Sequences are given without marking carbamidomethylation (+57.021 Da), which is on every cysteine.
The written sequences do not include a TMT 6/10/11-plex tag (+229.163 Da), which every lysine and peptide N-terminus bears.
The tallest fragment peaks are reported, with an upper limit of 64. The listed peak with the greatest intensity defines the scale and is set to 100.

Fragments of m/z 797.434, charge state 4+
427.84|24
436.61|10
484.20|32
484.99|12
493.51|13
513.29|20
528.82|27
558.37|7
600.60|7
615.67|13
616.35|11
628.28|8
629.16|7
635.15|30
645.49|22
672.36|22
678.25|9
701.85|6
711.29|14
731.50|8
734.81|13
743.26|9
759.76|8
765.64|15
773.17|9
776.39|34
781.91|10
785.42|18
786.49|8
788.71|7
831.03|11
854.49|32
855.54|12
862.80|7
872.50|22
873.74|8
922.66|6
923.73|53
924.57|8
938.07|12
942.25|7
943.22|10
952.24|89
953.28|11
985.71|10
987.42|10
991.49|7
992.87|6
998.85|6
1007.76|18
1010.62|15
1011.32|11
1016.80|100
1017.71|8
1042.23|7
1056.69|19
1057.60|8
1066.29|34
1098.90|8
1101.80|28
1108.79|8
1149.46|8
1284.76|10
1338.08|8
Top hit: EAGAGGLSIAVEGPSKAEITFDDHK
Estimated confidence: confident
Formula: C132[13C]12H231N32[15N]3O45
Theoretical neutral mass: 3185.7177 Da
Bonds covered: 15 of 24
From protein: Filamin B (Flnb, A0A0G2JXT8)
Position in protein: 2220-2244
Order taken from the database: E1-A4, P14-K16, A17-E18, T20-F21, H24-K25
Explained peaks:
427.84|24 unassigned
436.61|10 unassigned
484.20|32 unassigned
484.99|12 unassigned
493.51|13 unassigned
513.29|20 y(2)
528.82|27 unassigned
558.37|7 b(4)
600.60|7 unassigned
615.67|13 unassigned
616.35|11 y(12)+++
628.28|8 y(3)
629.16|7 unassigned
635.15|30 y(13)+++
645.49|22 unassigned
672.36|22 b(6)
678.25|9 y(14)+++
701.85|6 unassigned
711.29|14 unassigned
731.50|8 unassigned
734.81|13 y(16)+++
743.26|9 y(4)
759.76|8 unassigned
765.64|15 unassigned
773.17|9 unassigned
776.39|34 unassigned
781.91|10 unassigned
785.42|18 b(7)
786.49|8 b(7) 13C
788.71|7 unassigned
831.03|11 unassigned
854.49|32 b(8)-H2O
855.54|12 b(8)-H2O 13C
862.80|7 unassigned
872.50|22 b(8)
873.74|8 unassigned
922.66|6 unassigned
923.73|53 y(12)++
924.57|8 unassigned
938.07|12 unassigned
942.25|7 b(16)++
943.22|10 unassigned
952.24|89 y(13)++
953.28|11 unassigned
985.71|10 b(9)
987.42|10 unassigned
991.49|7 y(6)
992.87|6 unassigned
998.85|6 unassigned
1007.76|18 unassigned
1010.62|15 unassigned
1011.32|11 unassigned
1016.80|100 y(14)++
1017.71|8 unassigned
1042.23|7 b(18)++
1056.69|19 b(10)
1057.60|8 b(10) 13C
1066.29|34 y(15)++
1098.90|8 b(19)++
1101.80|28 y(16)++
1108.79|8 unassigned
1149.46|8 unassigned
1284.76|10 b(12)
1338.08|8 unassigned

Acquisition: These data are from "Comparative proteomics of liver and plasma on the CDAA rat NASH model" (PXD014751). Origin (species): Rattus norvegicus. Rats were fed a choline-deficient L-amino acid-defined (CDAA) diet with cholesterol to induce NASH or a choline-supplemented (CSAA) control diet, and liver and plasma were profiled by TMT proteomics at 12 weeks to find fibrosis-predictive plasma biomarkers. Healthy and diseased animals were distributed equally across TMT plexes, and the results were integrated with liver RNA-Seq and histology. Experimental condition: strain: Han Wistar (RjHan:WI); time: 12 weeks on diet; diet: CDAA and CSAA animals mixed in one TMT plex. The proteins had been digested by trypsin. Measured on Orbitrap Fusion Lumos (CID). Fragment masses are of low resolution, good to about 0.5 m/z.